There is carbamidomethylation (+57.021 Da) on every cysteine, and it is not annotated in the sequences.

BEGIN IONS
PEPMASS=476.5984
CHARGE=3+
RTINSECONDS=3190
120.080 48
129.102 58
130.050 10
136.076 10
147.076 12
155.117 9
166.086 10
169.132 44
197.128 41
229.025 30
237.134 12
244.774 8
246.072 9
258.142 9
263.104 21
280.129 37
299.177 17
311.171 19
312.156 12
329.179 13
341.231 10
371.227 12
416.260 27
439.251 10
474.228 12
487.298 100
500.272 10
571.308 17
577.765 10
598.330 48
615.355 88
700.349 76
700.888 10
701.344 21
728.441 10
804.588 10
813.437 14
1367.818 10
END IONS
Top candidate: KEIEAEIQALRQ
Posterior probability: 99%
PTMs: none
Chemical formula: C61H106N18O21
Calculated mass: 1426.7780 Da
Share of listed intensity explained: 48%
Cleavages seen: 9 of 11
From protein: Neurofilament medium polypeptide (NEFM, P07197)
Protein positions: 127-138
Observed mass: 1426.773 Da
Order taken from the database: K1-E2, L10-R11
Explained peaks:
y4: 487.298
y5: 615.355
b6: 700.349
y5-NH3: 598.330
y3: 416.260
b5: 571.308
b7: 813.437
b3: 371.227
y1: 147.076
y6: 728.441
y1-NH3: 130.050
b4: 500.272
internal ALR: 341.231
b2: 258.142

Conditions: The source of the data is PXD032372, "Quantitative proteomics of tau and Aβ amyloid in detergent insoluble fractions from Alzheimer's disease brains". The sample comes from Homo sapiens. Sample conditions: material: frontal cortex; clinical group: Alzheimer's disease. The peptides result from digestion with Lys-N. Fragment spectra were generated by HCD and measured on Orbitrap Eclipse.